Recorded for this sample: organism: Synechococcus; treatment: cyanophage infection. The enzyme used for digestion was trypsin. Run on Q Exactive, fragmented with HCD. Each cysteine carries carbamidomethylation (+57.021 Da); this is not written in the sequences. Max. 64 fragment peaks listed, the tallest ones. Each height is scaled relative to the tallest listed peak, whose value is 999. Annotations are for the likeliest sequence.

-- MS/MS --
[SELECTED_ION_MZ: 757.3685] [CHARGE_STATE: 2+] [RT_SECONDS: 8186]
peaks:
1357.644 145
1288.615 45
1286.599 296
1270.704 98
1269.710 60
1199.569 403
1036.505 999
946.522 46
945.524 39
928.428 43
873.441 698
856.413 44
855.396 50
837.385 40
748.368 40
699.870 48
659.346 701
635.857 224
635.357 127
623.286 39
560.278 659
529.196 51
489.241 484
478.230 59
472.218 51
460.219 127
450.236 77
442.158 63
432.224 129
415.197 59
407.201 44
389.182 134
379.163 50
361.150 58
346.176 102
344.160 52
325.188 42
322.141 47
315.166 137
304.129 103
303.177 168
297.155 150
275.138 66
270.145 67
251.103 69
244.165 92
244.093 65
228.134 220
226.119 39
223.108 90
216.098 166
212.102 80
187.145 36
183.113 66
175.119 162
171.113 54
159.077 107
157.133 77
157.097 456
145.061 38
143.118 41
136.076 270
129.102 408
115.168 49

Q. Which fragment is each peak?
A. y1 +R at 175.119; y2 +Q at 303.177; y3 +E at 432.224; y4 +G at 489.241; y5 +A at 560.278; y6 +V at 659.346; y8 +DV at 873.441; y9 +Y at 1036.505; y10 +Y at 1199.569; y11 +S at 1286.599; y12 +A at 1357.644; b2 +GV at 157.097; b3 +A at 228.134; b4 +S at 315.166; b5 +Y at 478.230; b8 +YDV at 855.396; y3-17 at 415.197; y4-17 at 472.218; y8-17 at 856.413; b4-18 at 297.155; b5-18 at 460.219; b6-18 at 623.286; b8-18 at 837.385; a2 at 129.102; a5 at 450.236; p-18^2+ at 748.368; int VA-28 at 143.118; int AS at 159.077; int VA at 171.113; int SY-28 at 223.108; int SY at 251.103; int ASY-18 at 304.129; int ASY at 322.141; int YYD at 442.158; int SYYD at 529.196; imm. Y at 136.076

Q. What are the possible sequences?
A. GVASYYDVVAGEQR, very strong

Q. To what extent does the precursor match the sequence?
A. The calculated m/z comes out at 757.3677, for an error of +1.0 ppm.

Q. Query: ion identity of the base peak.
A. That's y9 at m/z 1036.505, in other words the last 9 residues (YDVVAGEQR), charge 1+.